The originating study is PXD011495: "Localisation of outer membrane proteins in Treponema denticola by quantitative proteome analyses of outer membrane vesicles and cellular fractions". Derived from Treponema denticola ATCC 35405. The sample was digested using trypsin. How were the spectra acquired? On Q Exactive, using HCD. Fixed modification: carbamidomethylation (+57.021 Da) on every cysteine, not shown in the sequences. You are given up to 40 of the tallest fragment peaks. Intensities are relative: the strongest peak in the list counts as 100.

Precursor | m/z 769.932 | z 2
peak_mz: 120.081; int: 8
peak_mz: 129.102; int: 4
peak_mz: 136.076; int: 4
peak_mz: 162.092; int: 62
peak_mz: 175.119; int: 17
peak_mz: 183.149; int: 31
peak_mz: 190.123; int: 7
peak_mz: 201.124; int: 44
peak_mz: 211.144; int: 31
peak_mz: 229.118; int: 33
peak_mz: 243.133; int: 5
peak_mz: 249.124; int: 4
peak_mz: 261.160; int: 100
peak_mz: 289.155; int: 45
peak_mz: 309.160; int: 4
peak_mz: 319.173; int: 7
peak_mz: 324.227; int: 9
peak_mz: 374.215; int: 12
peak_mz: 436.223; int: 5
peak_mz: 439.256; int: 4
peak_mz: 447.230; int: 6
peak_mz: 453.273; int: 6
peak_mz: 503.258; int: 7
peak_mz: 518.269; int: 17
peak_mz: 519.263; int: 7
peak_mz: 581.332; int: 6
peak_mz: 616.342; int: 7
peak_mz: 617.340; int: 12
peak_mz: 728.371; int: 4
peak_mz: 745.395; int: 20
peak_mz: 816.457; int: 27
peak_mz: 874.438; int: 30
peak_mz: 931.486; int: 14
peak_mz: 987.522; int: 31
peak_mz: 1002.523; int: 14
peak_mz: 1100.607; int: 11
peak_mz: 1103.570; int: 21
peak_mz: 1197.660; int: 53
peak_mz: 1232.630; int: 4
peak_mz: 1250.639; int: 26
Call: DLLPLLEQVAQSGR 0.99
Molecular formula: C67H115N19O22 | Calculated monoisotopic mass: 1537.8464 Da | Explained intensity: 41% | Cleavages seen: 11 of 13 | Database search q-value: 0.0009 | From protein: Chaperonin GroEL (groEL, Q73NH7) | Location: 231-244 | Taxon: Treponema denticola | Residues the ladder does not order: D1-L2, S12-G13
Peak identities: 175.119 is y1, 201.124 is a2, 229.118 is b2, 319.173 is y3, 324.227 is internal-LLP, 439.256 is b4, 447.230 is y4, 453.273 is internal-PLLE, 518.269 is y5, 581.332 is internal-PLLEQ, 617.340 is y6, 728.371 is y7-NH3, 745.395 is y7, 874.438 is y8, 987.522 is y9, 1100.607 is y10, 1197.660 is y11